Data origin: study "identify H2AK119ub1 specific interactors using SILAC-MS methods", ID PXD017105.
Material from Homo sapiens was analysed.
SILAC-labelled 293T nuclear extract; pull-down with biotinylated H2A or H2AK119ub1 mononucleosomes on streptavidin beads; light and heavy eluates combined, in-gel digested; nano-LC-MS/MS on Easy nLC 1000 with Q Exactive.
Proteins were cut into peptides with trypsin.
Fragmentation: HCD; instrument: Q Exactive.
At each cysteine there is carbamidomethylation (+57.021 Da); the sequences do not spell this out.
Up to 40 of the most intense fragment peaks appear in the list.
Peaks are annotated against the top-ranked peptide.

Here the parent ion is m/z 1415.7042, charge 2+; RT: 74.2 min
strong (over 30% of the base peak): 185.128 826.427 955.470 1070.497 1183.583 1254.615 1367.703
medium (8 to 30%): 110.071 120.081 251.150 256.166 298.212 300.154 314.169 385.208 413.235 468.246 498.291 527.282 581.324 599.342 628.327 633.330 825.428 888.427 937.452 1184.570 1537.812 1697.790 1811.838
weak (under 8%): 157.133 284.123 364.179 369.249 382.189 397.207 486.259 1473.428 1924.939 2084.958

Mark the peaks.
  120.081 imm(F)
  157.133 a2
  185.128 b2
  256.166 internal ALA
  298.212 b3
  300.154 y2
  314.169 internal LAE
  369.249 b4
  385.208 internal ALAE
  413.235 y3
  498.291 b5
  527.282 y4
  581.324 b6-H2O
  599.342 b6
  628.327 y5
  826.427 y7
  888.427 b8-H2O
  937.452 y8-H2O
  955.470 y8
  1070.497 y9
  1183.583 y10
  1254.615 y11
  1367.703 y12
  1537.812 y14
  1924.939 y17

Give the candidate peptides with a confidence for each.
* LALAETFCLNCGIIALDEPTTNLDR(+10.01)	0.99

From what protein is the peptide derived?
DNA repair protein RAD50 (RAD50, Q92878), residues 1215 to 1239.